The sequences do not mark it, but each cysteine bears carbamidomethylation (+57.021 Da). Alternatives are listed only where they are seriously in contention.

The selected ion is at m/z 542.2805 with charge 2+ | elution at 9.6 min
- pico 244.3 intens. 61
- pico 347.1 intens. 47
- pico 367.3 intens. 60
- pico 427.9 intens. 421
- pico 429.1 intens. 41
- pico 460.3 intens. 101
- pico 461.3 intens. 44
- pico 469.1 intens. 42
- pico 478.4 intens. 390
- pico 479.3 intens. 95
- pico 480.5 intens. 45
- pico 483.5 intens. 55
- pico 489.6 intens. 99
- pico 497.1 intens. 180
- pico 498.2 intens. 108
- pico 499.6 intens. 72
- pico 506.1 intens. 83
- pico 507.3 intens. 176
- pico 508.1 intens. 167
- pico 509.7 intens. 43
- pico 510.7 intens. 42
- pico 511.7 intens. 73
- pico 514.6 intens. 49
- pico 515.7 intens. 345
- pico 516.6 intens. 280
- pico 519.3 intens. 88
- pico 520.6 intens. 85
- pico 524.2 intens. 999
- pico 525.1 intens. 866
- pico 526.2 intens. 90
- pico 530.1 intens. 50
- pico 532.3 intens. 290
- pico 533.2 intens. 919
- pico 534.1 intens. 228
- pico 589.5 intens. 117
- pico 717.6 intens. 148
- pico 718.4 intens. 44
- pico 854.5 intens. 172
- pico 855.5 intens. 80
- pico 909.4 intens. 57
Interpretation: TQHKELGDR
Conf.: 99%
Modified residues: none; Error: -0.4 ppm; Explained intensity: 36%; Backbone bonds with an ion: 6 of 8; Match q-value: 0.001; Taxon: Mus musculus; Order not fixed by the main ion series: T1-Q2, G7-D8
Peak identities:
  347.1 y3
  367.3 b3
  427.9 y7++
  460.3 y4
  478.4 b4-NH3
  479.3 b4-NH3 isotope
  533.2 p-H2O++
  589.5 y5
  717.6 y6
  718.4 y6 isotope
  854.5 y7
  855.5 y7 isotope
  909.4 b8

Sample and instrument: Organism(s): Mus musculus. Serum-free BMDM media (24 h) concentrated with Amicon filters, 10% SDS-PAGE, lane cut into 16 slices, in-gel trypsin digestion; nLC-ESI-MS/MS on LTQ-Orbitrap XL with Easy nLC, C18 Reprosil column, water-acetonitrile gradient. Sample conditions: run type: fraction series; material: bone marrow-derived macrophage conditioned medium; medium: serum-free medium; time: 24 hours culture; extract: SDS-PAGE gel slices, in-gel trypsin digest. Protease: trypsin. Fragments were measured at unit resolution, so match them within 0.5 m/z.